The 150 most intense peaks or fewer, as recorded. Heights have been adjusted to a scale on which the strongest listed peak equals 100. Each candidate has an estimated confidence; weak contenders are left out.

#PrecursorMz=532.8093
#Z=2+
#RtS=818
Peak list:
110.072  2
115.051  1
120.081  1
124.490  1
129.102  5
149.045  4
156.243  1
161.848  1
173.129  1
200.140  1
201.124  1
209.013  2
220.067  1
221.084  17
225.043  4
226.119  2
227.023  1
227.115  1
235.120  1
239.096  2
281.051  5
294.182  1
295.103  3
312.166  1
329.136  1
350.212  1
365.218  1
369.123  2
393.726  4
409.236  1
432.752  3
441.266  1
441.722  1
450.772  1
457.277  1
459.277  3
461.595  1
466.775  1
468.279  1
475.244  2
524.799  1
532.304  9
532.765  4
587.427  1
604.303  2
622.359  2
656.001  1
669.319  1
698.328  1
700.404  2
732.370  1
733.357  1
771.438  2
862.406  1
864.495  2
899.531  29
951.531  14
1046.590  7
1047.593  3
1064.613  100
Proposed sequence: ISNKKEAKF
P(correct): 99%
Precursor mass error: +1.4 ppm
Bonds covered: 6 of 8
Protein: Protein DBF4 homolog A (DBF4, Q9UBU7)
Organism: Homo sapiens
Residues the ladder does not order: N3-K4, K5-E6
Fragment annotation: 294.182 (y2), 365.218 (y3), 622.359 (y5), 864.495 (y7), 432.752 (y7²⁺), 951.531 (y8), 201.124 (b2), 700.404 (b6), 771.438 (b7), 899.531 (b8), 441.266 (b8-H2O²⁺), 173.129 (a2), 1064.613 (p), 457.277 (internal KKEA), 120.081 (immonium F)

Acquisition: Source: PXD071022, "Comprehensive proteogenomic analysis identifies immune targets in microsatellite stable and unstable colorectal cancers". organism=Homo sapiens. Sample conditions: material: primary tumor tissue (colon); clinical group: colorectal adenocarcinoma; extract: HLA class I peptides (W6/32 immunoprecipitation). Prep note: protease digestion skipped. Acquisition instrument: Orbitrap Ascend.